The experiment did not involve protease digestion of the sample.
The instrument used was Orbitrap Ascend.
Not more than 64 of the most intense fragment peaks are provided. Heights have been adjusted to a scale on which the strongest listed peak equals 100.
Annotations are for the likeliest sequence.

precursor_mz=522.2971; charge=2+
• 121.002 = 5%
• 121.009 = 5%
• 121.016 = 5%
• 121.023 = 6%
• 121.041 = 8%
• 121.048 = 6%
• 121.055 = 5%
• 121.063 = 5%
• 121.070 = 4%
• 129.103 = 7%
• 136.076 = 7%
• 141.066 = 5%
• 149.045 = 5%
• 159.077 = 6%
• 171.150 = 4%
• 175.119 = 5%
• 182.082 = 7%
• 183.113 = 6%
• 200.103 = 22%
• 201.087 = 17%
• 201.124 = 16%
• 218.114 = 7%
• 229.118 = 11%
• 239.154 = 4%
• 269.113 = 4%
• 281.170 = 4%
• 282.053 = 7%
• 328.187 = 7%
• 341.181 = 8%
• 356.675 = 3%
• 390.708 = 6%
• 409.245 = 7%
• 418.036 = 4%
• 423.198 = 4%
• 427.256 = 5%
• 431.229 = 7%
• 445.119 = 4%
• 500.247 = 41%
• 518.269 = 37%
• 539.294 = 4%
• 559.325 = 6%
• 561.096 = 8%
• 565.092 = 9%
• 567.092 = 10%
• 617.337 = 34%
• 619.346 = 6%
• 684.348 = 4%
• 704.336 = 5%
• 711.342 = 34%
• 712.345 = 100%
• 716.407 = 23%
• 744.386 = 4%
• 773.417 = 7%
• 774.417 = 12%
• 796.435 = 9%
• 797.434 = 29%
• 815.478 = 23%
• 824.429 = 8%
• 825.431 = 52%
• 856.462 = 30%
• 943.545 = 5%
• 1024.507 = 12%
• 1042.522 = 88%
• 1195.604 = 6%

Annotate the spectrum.
175.119 is y1, 201.124 is a2, 229.118 is b2, 328.187 is b3, 409.245 is b4-H2O, 427.256 is b4, 518.269 is y5, 617.337 is y6, 716.407 is y7, 815.478 is y8

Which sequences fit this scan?
EVVVVGATNR
Assignment confidence: 99%

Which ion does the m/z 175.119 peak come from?
The identity of the m/z 175.119 peak is y1: the last residue (R), charge 1+.